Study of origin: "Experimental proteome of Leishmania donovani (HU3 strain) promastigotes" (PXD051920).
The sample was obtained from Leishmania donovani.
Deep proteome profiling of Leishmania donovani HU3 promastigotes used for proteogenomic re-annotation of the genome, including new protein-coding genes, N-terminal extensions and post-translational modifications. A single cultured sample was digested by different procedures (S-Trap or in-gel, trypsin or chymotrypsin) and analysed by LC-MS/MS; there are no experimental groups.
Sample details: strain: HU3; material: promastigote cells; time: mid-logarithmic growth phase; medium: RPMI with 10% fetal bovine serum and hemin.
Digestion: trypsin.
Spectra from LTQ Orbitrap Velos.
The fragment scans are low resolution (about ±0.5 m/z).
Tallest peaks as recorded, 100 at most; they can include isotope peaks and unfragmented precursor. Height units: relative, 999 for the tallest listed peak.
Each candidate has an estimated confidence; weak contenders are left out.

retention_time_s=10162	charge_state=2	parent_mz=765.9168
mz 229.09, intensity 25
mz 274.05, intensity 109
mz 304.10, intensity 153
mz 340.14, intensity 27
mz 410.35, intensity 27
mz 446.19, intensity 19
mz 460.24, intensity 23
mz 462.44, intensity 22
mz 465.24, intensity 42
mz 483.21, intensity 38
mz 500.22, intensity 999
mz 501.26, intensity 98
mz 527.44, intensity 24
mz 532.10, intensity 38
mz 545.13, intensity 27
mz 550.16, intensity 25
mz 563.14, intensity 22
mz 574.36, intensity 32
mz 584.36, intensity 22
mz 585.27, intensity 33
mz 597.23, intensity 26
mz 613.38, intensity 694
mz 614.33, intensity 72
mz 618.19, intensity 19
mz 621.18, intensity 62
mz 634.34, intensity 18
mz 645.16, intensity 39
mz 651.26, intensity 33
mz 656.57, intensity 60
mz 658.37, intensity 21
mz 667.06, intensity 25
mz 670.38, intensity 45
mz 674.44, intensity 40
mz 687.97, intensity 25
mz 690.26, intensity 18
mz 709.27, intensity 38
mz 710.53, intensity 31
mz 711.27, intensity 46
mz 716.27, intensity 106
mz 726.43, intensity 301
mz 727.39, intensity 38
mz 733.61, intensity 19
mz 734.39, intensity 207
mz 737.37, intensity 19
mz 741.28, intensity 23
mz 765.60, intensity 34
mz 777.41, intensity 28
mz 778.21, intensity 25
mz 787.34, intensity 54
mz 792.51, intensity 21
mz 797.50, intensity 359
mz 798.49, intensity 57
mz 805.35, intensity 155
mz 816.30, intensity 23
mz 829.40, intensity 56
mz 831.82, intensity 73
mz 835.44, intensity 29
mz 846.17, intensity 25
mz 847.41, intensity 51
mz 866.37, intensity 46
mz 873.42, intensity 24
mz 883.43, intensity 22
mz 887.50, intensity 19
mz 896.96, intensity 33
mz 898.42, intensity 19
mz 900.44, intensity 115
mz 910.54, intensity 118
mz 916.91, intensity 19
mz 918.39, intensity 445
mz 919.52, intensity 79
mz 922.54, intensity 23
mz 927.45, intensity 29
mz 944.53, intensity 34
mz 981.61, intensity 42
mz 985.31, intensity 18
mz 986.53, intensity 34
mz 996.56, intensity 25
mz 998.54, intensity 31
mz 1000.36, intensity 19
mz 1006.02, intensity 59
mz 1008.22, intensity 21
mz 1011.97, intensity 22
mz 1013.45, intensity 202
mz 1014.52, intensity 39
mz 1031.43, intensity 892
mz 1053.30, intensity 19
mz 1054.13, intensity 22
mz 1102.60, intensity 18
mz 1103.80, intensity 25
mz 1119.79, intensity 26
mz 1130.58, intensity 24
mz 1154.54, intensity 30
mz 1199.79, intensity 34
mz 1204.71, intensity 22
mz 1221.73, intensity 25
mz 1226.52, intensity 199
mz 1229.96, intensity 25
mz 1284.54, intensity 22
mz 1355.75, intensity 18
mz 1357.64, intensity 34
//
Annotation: 274.05 y2, 500.22 y4, 613.38 y5, 726.43 y6, 797.50 y7, 910.54 y8, 981.61 y9, 550.16 b5, 621.18 b6, 734.39 b7, 805.35 b8, 918.39 b9, 1031.43 b10, 483.21 y4-17, 532.10 b5-18, 716.27 b7-18, 787.34 b8-18, 900.44 b9-18, 1013.45 b10-18, 501.26 y4 isotope, 614.33 y5 isotope, 727.39 y6 isotope, 798.49 y7 isotope, 919.52 b9 isotope, 1014.52 b10-18 isotope
Top candidate: ASFEDAIALLPEVR
Assignment confidence: 99%
Molecular formula: C69H111N17O22
Mass error: +6.6 ppm
Intensity explained: 69%
Cleavages seen: 7 of 13
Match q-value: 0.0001